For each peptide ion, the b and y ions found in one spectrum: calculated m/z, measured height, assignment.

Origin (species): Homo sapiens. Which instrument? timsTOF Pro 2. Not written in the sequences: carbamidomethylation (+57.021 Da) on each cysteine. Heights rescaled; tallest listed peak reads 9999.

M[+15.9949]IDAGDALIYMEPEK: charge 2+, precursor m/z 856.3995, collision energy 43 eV
[1022.52,1878] = y8
[909.44,671] = y7
[803.36,3691] = b8
[796.35,671] = y6
[690.28,1343] = b7
[633.29,2885] = y5
[619.24,3488] = b6
[504.21,806] = b5
[502.25,1811] = y4
[376.15,4362] = b3
[373.21,9999] = y3
[261.13,1811] = b2

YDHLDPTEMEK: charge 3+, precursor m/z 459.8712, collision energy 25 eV
[971.41,2340] = b8
[849.37,3935] = y7
[741.32,4467] = b6
[734.34,1064] = y6
[644.27,7660] = b5
[637.29,9999] = y5
[607.77,6171] = y10 2+
[536.24,4892] = y4
[529.24,6274] = b4
[416.16,8510] = b3
[407.20,8402] = y3
[371.16,4043] = b6 2+
[367.67,6064] = y6 2+
[322.64,6913] = b5 2+
[276.16,2766] = y2

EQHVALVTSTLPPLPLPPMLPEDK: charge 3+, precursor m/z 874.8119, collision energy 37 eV
[1443.79,1055] = y13
[1179.64,1562] = b11
[1136.60,1601] = y10
[1066.55,508] = b10
[1011.56,1719] = b19 2+
[926.47,3320] = y8
[897.51,820] = b17 2+
[878.47,1094] = b8
[848.99,1758] = b16 2+
[829.47,976] = y15 2+
[792.44,2187] = b15 2+
[778.94,937] = y14 2+
[777.43,937] = b7
[743.92,937] = b14 2+
[722.40,9999] = y13 2+
[678.36,2304] = b6
[638.85,1133] = b12 2+
[590.32,3476] = b11 2+
[568.80,2304] = y10 2+
[565.27,1328] = b5
[520.28,2031] = y9 2+
[494.24,1875] = b4
[488.24,2773] = y4
[483.26,2929] = b9 2+
[463.74,3672] = y8 2+
[391.18,937] = y3

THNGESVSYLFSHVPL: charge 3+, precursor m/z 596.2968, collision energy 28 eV
[1235.57,3408] = b11
[1062.56,1250] = y9
[975.53,2500] = y8
[975.42,1250] = b9
[812.47,9091] = y7
[812.35,5229] = b8
[779.87,5683] = b14 2+
[730.33,5908] = b13 2+
[725.32,5683] = b7
[699.38,6816] = y6
[626.25,9999] = b6
[552.31,3635] = y5
[539.22,4885] = b5
[488.27,6137] = y8 2+
[488.21,7387] = b9 2+
[465.28,2842] = y4
[406.74,8407] = y7 2+
[406.68,8520] = b8 2+
[363.16,5908] = b7 2+
[353.16,5908] = b3
[328.22,2842] = y3
[239.11,1250] = b2
[229.15,6816] = y2

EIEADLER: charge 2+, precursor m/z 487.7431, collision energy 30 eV
[845.44,615] = y7
[732.35,9999] = y6
[603.31,6845] = y5
[532.27,3269] = y4
[417.25,5644] = y3
[372.18,1117] = b3
[304.16,1201] = y2
[243.13,1340] = b2

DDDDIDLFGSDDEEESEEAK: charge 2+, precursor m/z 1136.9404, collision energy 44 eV
[1471.57,3012] = y13
[1324.50,3630] = y12
[1208.46,2739] = b11
[1180.45,2534] = y10
[1065.42,1712] = y9
[1006.40,685] = b9
[950.39,3288] = y8
[949.38,2739] = b8
[821.35,4384] = y7
[802.31,7328] = b7
[692.31,1986] = y6
[689.23,7944] = b6
[574.20,3493] = b5
[563.27,2397] = y5
[476.24,2534] = y4
[461.12,9999] = b4
[347.19,2534] = y3
[346.09,3767] = b3
[231.06,2123] = b2
[218.15,2807] = y2

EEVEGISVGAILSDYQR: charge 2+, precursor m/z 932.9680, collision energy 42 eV
[1208.63,3000] = y11
[1121.59,3776] = y10
[1084.55,1333] = b11
[1022.53,7997] = y9
[971.47,3222] = b10
[965.51,1111] = y8
[900.43,2666] = b9
[894.47,1111] = y7
[843.41,4443] = b8
[781.38,5224] = y6
[744.34,1222] = b7
[668.30,7001] = y5
[657.31,8666] = b6
[581.27,1111] = y4
[544.22,4111] = b5
[487.20,4887] = b4
[466.24,2556] = y3
[358.16,9999] = b3
[303.18,4665] = y2
[259.09,6664] = b2

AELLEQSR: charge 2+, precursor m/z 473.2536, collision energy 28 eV
[874.46,666] = y7
[745.42,9999] = y6
[632.34,7939] = y5
[519.25,7455] = y4
[427.26,1758] = b4
[390.21,2910] = y3
[314.17,1878] = b3
[262.15,1394] = y2
[201.09,4848] = b2

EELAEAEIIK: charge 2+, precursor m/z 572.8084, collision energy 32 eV
[886.52,4047] = y8
[773.44,8334] = y7
[772.34,793] = b7
[702.40,6347] = y6
[643.29,873] = b6
[573.36,5395] = y5
[572.26,2459] = b5
[502.32,1983] = y4
[443.21,9999] = b4
[373.28,3332] = y3
[372.18,3967] = b3
[260.20,2937] = y2
[259.09,5161] = b2